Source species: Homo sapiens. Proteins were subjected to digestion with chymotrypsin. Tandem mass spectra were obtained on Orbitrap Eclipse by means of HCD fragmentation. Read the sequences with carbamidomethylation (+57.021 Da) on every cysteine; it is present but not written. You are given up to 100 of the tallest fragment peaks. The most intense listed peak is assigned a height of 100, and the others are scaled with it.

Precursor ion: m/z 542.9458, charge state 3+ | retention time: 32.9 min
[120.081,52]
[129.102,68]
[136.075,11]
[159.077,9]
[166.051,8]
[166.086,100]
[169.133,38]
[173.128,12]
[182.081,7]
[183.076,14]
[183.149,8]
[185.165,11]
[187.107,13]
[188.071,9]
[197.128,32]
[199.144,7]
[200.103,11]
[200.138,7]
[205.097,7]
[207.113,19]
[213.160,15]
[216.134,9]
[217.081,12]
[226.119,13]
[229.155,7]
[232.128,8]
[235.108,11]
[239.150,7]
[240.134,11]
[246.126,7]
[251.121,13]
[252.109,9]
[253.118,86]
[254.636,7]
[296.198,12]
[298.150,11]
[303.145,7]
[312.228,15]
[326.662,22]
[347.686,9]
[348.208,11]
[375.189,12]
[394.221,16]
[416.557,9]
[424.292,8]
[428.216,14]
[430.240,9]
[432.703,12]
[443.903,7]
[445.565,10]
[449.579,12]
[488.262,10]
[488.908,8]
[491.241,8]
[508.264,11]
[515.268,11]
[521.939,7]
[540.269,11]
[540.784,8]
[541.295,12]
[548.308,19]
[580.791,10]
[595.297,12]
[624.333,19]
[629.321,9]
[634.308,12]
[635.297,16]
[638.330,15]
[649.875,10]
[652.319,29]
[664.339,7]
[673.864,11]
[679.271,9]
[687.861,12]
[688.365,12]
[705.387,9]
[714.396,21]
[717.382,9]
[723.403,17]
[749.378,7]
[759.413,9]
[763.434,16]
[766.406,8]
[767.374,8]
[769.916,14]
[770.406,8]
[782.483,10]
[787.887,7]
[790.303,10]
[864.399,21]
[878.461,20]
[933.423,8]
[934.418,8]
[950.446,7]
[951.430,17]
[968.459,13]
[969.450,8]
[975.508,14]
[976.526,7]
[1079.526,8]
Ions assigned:
y1 +F: 166.086
y2 +S: 253.118
y5 +PVV: 548.308
y7 +SK: 763.434
y8 +N(+0.98): 878.461
y9 +P: 975.508
y9^2: 488.262
b3 +KQH: 394.221
b4 +N: 508.264
b4^2: 254.636
b5 +S: 595.297
b5^2: 298.150
b6 +G: 652.319
b6^2: 326.662
b7 +P: 749.378
b7^2: 375.189
b8 +N(+0.98): 864.399
b8^2: 432.703
b9 +S: 951.430
b10 +K: 1079.526
b10^2: 540.269
b12^2 +PV: 638.330
b13^2 +V: 687.861
y2-H2O: 235.108
b2-H2O: 239.150
b2-NH3: 240.134
b2-H2O^2: 120.081
b4-NH3: 491.241
b4-NH3^2: 246.126
b6-H2O: 634.308
b6-NH3: 635.297
b9-H2O: 933.423
b12-H2O^2: 629.321
internal PV-CO: 169.133
internal VS: 187.107
internal PV: 197.128
internal VV: 199.144
internal SK: 216.134
internal HN: 252.109
internal PVV: 296.198
internal KPVV: 424.292
internal PN(+0.98)SK: 428.216
internal PN(+0.98)SKPV: 624.333
b13^2 13C: 688.365
b9-H2O 13C: 934.418
Sequence: KQHNSGPN(+0.98)SKPVVSF (confident)
Modified residues: deamidation on N8
Formula: C71H111N21O23
Theoretical neutral mass: 1625.8162 Da
Precursor error: -0.4 ppm
Cleavages seen: 11 of 14
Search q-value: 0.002
From protein: Succinate--CoA ligase [ADP/GDP-forming] subunit alpha, mitochondrial (SUCLG1, P53597)
Protein positions: 271-285
Order not shown by the fragments: K1-H3, P11-V12